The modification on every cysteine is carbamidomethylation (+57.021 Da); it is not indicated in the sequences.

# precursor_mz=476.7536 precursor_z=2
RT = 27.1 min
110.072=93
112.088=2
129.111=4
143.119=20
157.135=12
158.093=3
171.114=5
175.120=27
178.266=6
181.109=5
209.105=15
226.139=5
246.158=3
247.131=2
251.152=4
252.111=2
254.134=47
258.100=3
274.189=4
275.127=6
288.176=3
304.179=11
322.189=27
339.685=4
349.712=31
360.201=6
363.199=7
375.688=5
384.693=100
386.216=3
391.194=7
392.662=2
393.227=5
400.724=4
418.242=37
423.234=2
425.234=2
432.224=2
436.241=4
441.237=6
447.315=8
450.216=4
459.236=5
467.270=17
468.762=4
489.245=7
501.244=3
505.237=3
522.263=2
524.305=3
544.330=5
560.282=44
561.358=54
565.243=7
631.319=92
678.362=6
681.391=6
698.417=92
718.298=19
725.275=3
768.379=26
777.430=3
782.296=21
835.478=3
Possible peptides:
  ALHAAENAR | 99%
Mods: none; Precursor mass error: +4.2 ppm; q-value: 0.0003; Measured neutral mass: 951.493 Da
Labelled peaks:
110.072 H immonium
112.088 R-NH3 immonium
157.135 a2+
158.093 y1-NH3+
175.120 y1+
181.109 HA-CO internal
209.105 HA internal
246.158 y2+
251.152 LH internal
304.179 b3-H2O+
322.189 b3+
360.201 y3+
375.688 y7-H2O++
384.693 y7++
393.227 b4+
441.237 y8++
489.245 y4+
560.282 y5+
631.319 y6+
768.379 y7+

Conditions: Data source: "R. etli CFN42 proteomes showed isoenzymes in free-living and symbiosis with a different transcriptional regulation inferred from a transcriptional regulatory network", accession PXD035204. The sample was taken from Rhizobium etli CFN 42. Sample details: strain: CFN42; material: bacteroids from root nodules; setting: symbiosis with Phaseolus vulgaris; time: 18 days post-inoculation. The enzyme used for digestion was trypsin. MS/MS on LTQ, fragmentation by HCD.